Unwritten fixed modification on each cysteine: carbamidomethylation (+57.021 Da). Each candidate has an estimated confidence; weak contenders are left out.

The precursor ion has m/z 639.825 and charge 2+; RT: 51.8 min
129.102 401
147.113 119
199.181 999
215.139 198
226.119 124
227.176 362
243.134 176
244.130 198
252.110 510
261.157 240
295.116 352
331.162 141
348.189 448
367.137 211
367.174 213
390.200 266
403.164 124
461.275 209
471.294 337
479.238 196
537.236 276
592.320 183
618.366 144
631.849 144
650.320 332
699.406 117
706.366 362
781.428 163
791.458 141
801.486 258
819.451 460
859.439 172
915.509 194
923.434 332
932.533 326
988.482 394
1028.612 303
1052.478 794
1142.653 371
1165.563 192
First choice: IIECLLM[Oxidation]NEK
Confidence in the match: probable, 95%
Modified residues: oxidation on M7
Formula: C54H95N13O18S2
Calculated mass: 1277.6359 Da
Bond coverage: 7 of 9
From protein: Condensin complex subunit 1, putative (PBANKA_1038900, A0A509AKA7)
Position in protein: 981-990
Organism: Plasmodium berghei
Labelled peaks: 147.113 = y1 | 390.200 = y3 | 537.236 = y4 | 650.320 = y5 | 923.434 = y7 | 1052.478 = y8 | 1165.563 = y9 | 227.176 = b2 | 129.102 = y1-H2O | 699.406 = y6-CH4SO | 859.439 = y7-CH4SO | 988.482 = y8-CH4SO | 199.181 = a2 | 403.164 = IEC internal

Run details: Organism: Plasmodium berghei ANKA. The sample: strain: ANKA. The proteins underwent trypsin digestion. Spectrometer: Orbitrap Fusion Lumos.